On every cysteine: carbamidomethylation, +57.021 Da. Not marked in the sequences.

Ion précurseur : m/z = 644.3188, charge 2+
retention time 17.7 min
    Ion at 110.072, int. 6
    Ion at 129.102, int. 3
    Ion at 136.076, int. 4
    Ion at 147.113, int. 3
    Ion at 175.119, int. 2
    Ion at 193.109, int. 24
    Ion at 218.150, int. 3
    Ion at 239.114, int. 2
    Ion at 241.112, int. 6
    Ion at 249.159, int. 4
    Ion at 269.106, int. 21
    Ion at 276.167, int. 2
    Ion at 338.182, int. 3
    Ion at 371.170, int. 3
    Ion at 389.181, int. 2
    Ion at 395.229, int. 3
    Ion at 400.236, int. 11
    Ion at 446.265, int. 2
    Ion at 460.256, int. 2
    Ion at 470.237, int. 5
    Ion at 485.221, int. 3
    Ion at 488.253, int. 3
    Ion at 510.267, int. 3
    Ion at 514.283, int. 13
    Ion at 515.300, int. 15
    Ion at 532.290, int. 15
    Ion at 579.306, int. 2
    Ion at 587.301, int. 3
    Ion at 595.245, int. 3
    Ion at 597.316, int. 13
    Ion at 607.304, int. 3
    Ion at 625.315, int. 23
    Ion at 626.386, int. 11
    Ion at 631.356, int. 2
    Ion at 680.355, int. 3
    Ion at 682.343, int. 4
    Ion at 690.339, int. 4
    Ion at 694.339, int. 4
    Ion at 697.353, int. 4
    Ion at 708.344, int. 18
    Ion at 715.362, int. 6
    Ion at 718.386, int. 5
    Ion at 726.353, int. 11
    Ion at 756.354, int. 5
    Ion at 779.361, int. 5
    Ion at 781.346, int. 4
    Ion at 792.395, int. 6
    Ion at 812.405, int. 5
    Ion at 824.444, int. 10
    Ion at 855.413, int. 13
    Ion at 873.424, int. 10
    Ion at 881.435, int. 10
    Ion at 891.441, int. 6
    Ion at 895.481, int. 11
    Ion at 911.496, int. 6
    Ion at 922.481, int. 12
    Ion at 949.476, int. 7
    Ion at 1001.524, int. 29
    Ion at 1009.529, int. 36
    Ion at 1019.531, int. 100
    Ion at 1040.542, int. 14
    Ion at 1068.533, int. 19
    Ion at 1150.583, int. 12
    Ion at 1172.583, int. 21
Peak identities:
y1 +K	147.113
y3 +TF	395.229
y4 +H	532.290
y5 +V	631.356
y6 +S	718.386
y8 +GF	922.481
y9 +P	1019.531
y9 2+	510.267
y10 +M	1150.583
b2 +HM	269.106
b7	756.354
y1-H2O	129.102
y4-H2O	514.283
y9-H2O	1001.524
a2	241.112
int. VHT	338.182
int. PGFS	389.181
int. PGFSV	488.253
imm. H	110.072
Proposed peptides:
1) HMPGFSVHTFK, secure, 99%
Chemical formula: C60H86N16O14S
Monoisotopic mass: 1286.6230 Da
Precursor error: +0.0 ppm
Matched intensity: 39%
Cleavages seen: 8 of 10
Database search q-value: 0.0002
From protein: catalase (PPAR00522_LOCUS17514, A0A7S0VC05)
Observed mass: 1286.623 Da

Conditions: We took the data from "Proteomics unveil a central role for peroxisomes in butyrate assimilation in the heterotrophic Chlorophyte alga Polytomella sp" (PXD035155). Organism(s): Polytomella sp. SAG 198.80. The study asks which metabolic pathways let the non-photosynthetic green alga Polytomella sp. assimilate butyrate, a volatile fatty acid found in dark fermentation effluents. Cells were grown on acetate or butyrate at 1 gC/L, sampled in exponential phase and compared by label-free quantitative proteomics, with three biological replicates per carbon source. Sample conditions: strain: SAG 198.80; material: cells; medium: HBP medium with butyrate (1 gC/L); time: exponential growth phase. Proteins were proteolysed with trypsin. The peptides were measured on Q Exactive HF.